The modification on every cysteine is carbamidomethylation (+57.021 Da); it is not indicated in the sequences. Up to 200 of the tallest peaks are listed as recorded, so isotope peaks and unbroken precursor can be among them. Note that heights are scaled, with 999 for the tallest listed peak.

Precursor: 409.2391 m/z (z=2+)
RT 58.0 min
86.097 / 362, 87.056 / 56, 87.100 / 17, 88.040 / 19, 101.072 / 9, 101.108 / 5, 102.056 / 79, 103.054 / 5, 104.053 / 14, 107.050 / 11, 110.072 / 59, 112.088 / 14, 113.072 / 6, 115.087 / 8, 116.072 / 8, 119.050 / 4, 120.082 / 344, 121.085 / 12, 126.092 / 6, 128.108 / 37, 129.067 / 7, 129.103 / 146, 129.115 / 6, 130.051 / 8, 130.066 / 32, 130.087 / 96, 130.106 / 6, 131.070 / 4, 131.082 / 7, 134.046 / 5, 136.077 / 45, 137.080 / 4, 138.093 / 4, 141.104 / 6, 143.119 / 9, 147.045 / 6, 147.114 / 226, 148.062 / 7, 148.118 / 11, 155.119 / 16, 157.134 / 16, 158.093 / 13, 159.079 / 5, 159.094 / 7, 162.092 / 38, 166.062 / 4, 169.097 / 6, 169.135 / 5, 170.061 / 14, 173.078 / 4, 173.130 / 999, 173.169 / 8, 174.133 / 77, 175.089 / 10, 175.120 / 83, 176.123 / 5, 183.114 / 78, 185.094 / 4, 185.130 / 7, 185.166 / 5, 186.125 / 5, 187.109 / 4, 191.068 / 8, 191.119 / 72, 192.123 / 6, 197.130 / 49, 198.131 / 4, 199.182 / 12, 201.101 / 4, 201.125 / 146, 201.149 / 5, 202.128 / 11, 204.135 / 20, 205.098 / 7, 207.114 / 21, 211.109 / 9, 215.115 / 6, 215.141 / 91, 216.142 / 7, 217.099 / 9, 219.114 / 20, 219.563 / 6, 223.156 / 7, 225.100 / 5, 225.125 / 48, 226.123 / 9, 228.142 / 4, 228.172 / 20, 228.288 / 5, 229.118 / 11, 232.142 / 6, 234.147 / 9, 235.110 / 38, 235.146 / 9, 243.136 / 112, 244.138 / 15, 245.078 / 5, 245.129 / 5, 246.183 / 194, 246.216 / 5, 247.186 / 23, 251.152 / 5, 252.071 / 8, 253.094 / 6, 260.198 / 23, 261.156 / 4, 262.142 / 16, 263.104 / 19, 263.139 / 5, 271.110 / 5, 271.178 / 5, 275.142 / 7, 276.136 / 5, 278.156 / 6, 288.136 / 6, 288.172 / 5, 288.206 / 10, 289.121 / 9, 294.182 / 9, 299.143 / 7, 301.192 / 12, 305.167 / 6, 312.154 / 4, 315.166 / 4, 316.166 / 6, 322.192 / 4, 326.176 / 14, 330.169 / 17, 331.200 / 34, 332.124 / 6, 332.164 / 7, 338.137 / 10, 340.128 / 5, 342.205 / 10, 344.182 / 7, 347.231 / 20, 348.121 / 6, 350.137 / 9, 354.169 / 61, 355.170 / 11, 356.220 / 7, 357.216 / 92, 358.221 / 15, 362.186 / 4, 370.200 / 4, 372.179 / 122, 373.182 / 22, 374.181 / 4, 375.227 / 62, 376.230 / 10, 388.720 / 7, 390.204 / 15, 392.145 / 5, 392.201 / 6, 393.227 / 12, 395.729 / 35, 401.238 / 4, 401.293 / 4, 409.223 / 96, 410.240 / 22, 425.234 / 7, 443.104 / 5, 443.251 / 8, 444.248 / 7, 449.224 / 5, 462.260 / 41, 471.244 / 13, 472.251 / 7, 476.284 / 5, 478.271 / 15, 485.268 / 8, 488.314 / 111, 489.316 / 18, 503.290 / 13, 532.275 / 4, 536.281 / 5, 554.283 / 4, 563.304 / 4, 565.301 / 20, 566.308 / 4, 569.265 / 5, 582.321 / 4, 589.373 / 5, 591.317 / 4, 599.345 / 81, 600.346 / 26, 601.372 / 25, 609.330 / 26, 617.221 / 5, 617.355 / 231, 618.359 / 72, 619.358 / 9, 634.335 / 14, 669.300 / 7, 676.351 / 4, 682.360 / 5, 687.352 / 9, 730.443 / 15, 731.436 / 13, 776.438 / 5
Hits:
1. SLEIEVK: 99%
Molecular formula: C36H64N8O13 | Monoisotopic mass: 816.4593 Da | Precursor error: +5.3 ppm | Share of listed intensity explained: 63% | Cleavages seen: 6 of 6 | Measured neutral mass: 816.464 Da | Order not fixed by the main ion series: none
Ions assigned:
147.114 y1
246.183 y2
375.227 y3
488.314 y4
617.355 y5
730.443 y6
201.125 b2
330.169 b3
443.251 b4
129.103 y1-H2O
130.087 y1-NH3
228.172 y2-H2O
357.216 y3-H2O
599.345 y5-H2O
183.114 b2-H2O
312.154 b3-H2O
554.283 b5-H2O
173.130 a2
211.109 EV-H2O internal
215.141 LE-CO internal
225.125 LE-H2O internal
229.118 EV internal
243.136 LE internal
342.205 IEV internal
354.169 EIE-H2O internal
356.220 LEI internal
372.179 EIE internal
485.268 LEIE internal
86.097 imm(L/I)
101.108 imm(K)
102.056 imm(E)
87.100 imm(L/I)+i
148.118 y1+i
174.133 a2+i
202.128 b2+i
216.142 LE-CO internal+i
244.138 LE internal+i
247.186 y2+i
355.170 EIE-H2O internal+i
358.221 y3-H2O+i
373.182 EIE internal+i
376.230 y3+i
489.316 y4+i
600.346 y5-H2O+i
618.359 y5+i
619.358 y5+2i

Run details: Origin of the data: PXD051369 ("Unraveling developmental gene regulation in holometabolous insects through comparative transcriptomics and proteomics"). Sample source (organism): Bombyx mori. Sample details: material: whole animal; time: egg, freshly laid (white); stage: egg. The proteins were cleaved with trypsin. Note that the data were acquired on Orbitrap Exploris 480 with HCD fragmentation.